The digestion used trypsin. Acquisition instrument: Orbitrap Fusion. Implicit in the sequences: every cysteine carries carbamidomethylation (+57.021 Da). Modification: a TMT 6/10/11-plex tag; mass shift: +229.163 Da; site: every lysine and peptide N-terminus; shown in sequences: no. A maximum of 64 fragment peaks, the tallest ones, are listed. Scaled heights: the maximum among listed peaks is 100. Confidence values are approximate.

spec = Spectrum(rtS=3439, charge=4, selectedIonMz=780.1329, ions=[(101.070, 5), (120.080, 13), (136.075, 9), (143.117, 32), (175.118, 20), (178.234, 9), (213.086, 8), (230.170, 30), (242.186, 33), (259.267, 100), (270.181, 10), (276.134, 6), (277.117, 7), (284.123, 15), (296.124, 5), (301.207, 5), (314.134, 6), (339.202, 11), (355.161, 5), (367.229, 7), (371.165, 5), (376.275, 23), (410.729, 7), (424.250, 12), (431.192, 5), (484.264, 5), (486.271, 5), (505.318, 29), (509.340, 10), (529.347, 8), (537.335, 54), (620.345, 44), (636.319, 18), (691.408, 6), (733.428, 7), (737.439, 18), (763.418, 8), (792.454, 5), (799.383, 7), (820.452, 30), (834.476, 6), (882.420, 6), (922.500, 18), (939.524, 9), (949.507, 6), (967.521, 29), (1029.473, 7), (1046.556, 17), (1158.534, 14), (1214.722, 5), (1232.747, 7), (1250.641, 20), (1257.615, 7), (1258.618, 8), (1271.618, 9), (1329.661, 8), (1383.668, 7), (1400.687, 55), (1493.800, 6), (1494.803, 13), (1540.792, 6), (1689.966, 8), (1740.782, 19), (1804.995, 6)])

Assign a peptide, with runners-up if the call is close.
1) HGLPGEFPADAM(ox)EQASSTPDTIDEK, probability 0.99

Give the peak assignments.
immonium Q: 101.070
immonium F: 120.080
intact tag: 230.170
internal PGE: 284.123
internal TPD-H2O: 296.124
internal TPD: 314.134
internal PADA: 355.161
b1: 367.229
y1: 376.275
b6++: 410.729
b2: 424.250
internal PGEF: 431.192
b7++: 484.264
y2: 505.318
a3: 509.340
b3: 537.335
y3: 620.345
b5: 691.408
y4: 733.428
a6: 792.454
b13++: 799.383
b6: 820.452
y5: 834.476
a7: 939.524
y6: 949.507
b7: 967.521
y7: 1046.556
b10: 1250.641
Looks chimeric with: AGYDYTEQLIR (2+, m/z 779.41): y1 175.118, y4 529.347, b4 636.319, y7 922.500, b7 1029.473, y10 1257.615